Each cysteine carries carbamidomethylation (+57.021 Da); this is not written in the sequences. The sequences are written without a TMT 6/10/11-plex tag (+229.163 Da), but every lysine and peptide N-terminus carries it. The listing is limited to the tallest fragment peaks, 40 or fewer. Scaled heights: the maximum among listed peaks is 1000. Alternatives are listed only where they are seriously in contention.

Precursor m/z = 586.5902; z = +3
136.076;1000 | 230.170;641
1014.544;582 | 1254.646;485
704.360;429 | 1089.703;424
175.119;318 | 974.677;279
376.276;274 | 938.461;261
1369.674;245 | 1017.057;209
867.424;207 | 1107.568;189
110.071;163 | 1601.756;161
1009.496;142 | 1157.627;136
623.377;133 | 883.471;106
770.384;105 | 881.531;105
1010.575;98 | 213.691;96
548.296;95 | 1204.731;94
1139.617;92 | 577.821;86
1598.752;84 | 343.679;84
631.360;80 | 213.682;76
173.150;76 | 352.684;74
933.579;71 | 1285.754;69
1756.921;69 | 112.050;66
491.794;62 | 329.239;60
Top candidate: EDMVFM(ox)PDEDER
Estimated confidence: 0.55
Not ruled out: EDM(ox)VFMPDEDER 0.05; another sequence or form 0.40
Positional isomers that this scan does not fully resolve.
Precursor neutral mass: 1756.749 Da
Fragment matches for the leading candidate: 175.119 (y1 +R) | 704.360 (b4) | 230.170 (intact tag)

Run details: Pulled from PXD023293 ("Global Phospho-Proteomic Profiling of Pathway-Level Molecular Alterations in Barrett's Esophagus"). The sample under study is from Homo sapiens. The sample: material: esophageal biopsy; multiplexed: Barrett's esophagus, paired adjacent normal and non-Barrett's control biopsies. Proteolysis: trypsin. Acquisition instrument: Q Exactive HF-X. Processing: isotope clusters collapsed and converted to charge 1; other peaks left as measured.